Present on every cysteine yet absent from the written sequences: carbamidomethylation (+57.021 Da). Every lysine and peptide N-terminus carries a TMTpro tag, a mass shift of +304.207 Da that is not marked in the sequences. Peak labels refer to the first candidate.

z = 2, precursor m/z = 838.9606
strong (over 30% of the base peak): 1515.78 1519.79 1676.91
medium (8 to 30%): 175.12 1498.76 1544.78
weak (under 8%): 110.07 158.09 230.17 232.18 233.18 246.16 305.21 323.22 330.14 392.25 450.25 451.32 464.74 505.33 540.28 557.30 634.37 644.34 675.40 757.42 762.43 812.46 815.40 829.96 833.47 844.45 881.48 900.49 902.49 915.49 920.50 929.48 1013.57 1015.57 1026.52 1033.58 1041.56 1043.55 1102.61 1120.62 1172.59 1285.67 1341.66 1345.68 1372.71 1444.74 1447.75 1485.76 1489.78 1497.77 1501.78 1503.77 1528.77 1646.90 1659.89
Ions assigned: y1-NH3 = 158.09, y1 = 175.12, intact tag = 305.21, y3-NH3 = 330.14, b1 = 392.25, b2 = 505.33, y5-NH3 = 540.28, y5 = 557.30, b3 = 634.37, y6 = 644.34, y7 = 757.42, b4 = 762.43, parent-H2O++ = 829.96, b5 = 833.47, y8 = 844.45, b6-H2O = 902.49, y9 = 915.49, b6 = 920.50, b7-H2O = 1015.57, y10-NH3 = 1026.52, b7 = 1033.58, y10 = 1043.55, b8-H2O = 1102.61, b8 = 1120.62, y11 = 1172.59, y12 = 1285.67, b12-NH3 = 1485.76, parent = 1676.91
Top candidate: SLEQASLSPLGDR (very high)
PTMs: only the fixed ones; Elemental formula: C65[13C]7H122N18[15N]2O25; Intensity explained: 50%; Cleavages seen: 9 of 12

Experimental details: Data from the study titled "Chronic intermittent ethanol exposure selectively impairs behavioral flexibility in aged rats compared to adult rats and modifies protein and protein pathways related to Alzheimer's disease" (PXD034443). Organism(s): Rattus norvegicus. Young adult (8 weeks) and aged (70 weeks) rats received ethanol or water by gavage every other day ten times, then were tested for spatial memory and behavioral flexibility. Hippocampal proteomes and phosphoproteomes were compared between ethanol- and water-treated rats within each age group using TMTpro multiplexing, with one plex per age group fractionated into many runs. Sample conditions: material: hippocampus; time: aged (70 weeks old at start); tmt mix: ethanol gavage and water gavage rats; fraction: 22. The digesting enzyme was trypsin. The mass spectrometer used for acquisition was Q Exactive HF.